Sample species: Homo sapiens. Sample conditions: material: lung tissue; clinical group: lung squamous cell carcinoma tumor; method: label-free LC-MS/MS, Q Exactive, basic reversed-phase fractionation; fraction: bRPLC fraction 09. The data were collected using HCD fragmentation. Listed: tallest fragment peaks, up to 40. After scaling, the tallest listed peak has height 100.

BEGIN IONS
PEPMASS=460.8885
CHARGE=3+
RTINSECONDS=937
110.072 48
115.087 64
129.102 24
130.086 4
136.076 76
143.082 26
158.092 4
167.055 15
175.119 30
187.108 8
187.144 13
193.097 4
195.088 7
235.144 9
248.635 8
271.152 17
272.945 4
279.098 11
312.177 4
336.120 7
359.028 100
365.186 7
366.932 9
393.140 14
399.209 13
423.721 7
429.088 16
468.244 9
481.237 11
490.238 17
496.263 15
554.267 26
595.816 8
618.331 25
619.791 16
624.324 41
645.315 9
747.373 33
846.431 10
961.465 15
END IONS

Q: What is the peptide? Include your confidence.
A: AAGGYDVEKNNSR - 99%

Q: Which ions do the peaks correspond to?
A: a2 at 115.087 | Y immonium at 136.076 | b2 at 143.082 | y1-NH3 at 158.092 | y1 at 175.119 | internal-YD at 279.098 | internal-GYD at 336.120 | y6-H2O(2+) at 365.186 | internal-GGYD at 393.140 | y7(2+) at 423.721 | y8(2+) at 481.237 | y4 at 490.238 | y5 at 618.331 | y11(2+) at 619.791 | y6 at 747.373 | y8 at 961.465

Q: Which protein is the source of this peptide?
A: Histone H1.5 (H1-5, P16401), residues 70 to 82.

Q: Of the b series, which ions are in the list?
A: b2.